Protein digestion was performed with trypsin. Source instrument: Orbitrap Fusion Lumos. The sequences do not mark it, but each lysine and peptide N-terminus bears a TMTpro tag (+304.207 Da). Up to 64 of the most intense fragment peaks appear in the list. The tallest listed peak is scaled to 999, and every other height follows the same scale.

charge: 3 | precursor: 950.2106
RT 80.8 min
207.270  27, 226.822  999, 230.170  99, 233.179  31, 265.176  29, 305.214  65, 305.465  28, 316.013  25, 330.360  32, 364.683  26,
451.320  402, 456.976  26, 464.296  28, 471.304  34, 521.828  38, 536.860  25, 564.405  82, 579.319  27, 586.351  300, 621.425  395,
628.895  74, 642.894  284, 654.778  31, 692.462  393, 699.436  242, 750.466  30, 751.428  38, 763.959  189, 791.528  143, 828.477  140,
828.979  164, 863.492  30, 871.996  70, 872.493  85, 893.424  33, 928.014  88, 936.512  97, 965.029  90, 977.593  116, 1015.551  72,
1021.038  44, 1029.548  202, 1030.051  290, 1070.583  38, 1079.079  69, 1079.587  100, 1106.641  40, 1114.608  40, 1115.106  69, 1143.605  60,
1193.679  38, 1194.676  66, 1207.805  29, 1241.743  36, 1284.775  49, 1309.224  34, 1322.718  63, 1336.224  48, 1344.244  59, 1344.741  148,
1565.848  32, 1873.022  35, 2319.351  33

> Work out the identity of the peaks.
451.320 [y1]; 564.405 [y2]; 621.425 [y3]; 692.462 [y4]; 791.528 [y5]; 977.593 [y7]; 1106.641 [y8]; 1193.679 [y9]; 1322.718 [y10]; 471.304 [b3^2]; 521.828 [b4^2]; 586.351 [b5^2]; 1284.775 [b6]; 642.894 [b6^2]; 699.436 [b7^2]; 763.959 [b8^2]; 828.477 [b9^2]; 871.996 [b10^2]; 936.512 [b11^2]; 965.029 [b12^2]; 1029.548 [b13^2]; 1079.079 [b14^2]; 1114.608 [b15^2]; 863.492 [b10-17^2]; 928.014 [b11-17^2]; 1021.038 [b13-17^2]; 1070.583 [b14-17^2]; 305.214 [tag ion]; 828.979 [b9^2 iso1]; 872.493 [b10^2 iso1]; 1030.051 [b13^2 iso1]; 1079.587 [b14^2 iso1]; 1115.106 [b15^2 iso1]

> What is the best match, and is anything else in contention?
  GFKTEIIEESEGEVAGIK, probability 99%

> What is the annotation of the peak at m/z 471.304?
The peak at m/z 471.304 is b3^2: the first 3 residues (GFK), charge 2+.